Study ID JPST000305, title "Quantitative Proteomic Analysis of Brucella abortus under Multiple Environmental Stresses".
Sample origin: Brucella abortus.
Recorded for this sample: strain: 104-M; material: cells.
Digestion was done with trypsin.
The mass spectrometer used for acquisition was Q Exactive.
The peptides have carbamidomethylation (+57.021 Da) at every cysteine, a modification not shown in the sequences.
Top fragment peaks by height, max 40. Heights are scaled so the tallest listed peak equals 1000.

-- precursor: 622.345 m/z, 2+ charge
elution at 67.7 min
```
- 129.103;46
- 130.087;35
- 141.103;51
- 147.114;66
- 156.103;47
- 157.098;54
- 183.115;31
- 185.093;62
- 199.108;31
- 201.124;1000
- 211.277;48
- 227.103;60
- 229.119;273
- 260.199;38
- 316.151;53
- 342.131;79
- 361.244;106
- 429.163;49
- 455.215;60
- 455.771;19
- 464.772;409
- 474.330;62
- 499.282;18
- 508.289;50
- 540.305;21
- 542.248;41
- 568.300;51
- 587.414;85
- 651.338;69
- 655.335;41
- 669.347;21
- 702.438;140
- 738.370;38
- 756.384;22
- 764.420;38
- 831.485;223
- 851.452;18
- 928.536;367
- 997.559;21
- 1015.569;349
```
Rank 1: DISPEDLLTLK (prob. 99%)
Mods: none; Elemental formula: C55H94N12O20; Calculated monoisotopic mass: 1242.6707 Da; Intensity explained: 90%; Bonds covered: 9 of 10; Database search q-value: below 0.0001; Protein: Ribosome-binding ATPase YchF (ychF, Q57BY0); Protein positions: 185-195; Stretches of unproven order: D1-I2
Fragment ions:
a2: 201.124
y8^2: 464.772
y8: 928.536
y9: 1015.569
b2: 229.119
y7: 831.485
y6: 702.438
y3: 361.244
y5: 587.414
PED internal: 342.131
y1: 147.114
y4: 474.330
SP internal: 185.093
PEDL internal: 455.215
PE internal: 227.103
SP-CO internal: 157.098
b3: 316.151
PEDLL internal: 568.300
y9^2: 508.289
SPED internal: 429.163
y1-H2O: 129.103
b5: 542.248
y2: 260.199
y1-NH3: 130.087
PE-CO internal: 199.108
PEDLLT internal: 669.347
y9-H2O: 997.559
y8-H2O^2: 455.771
y9-H2O^2: 499.282